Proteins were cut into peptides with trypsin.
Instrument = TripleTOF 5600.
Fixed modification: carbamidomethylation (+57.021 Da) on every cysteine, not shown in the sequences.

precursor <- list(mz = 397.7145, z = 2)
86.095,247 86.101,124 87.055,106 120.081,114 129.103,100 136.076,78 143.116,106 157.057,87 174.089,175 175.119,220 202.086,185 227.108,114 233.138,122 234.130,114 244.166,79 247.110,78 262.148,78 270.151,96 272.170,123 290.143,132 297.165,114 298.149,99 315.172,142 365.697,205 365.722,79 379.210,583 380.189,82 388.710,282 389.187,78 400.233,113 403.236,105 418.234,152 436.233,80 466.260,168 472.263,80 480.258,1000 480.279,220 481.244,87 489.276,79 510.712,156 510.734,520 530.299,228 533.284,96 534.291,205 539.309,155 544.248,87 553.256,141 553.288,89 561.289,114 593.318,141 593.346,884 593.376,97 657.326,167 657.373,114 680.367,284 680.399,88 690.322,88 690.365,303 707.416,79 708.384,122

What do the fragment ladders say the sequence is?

Neutral mass 793.414 Da (precursor m/z 397.7145, 2+).

y series | from C-terminus | start H2O + H+ (19.018):
y1 175.119: +156.101 = R
y3 379.210: +204.091 = a gap, perhaps F + G
y4 480.258: +101.048 = T
y5 593.346: +113.088 = L/I
y6 680.367: +87.021 = S
From the last y ion up to MH+: 114.05 = N

b ions: N-terminus first, starting mass one proton (1.007):
b2 202.086: +201.079 = a gap, perhaps N + S
b3 315.172: +113.086 = L/I

Putting the steps together: NSLT[204.091]R. This is not a full sequence. Each L may be isoleucine.

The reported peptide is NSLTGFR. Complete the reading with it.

204.091 Da is GF, whose residues add up to 204.090.
Calculated mass 793.408 Da; observed 793.414 Da.

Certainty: fairly high, 95%
Fragment assignments:
86.095  immonium L/I
87.055  a1
120.081  immonium F
174.089  a2
175.119  y1
202.086  b2
315.172  b3
379.210  y3
388.710  prec-H2O++
480.258  y4
593.346  y5
680.367  y6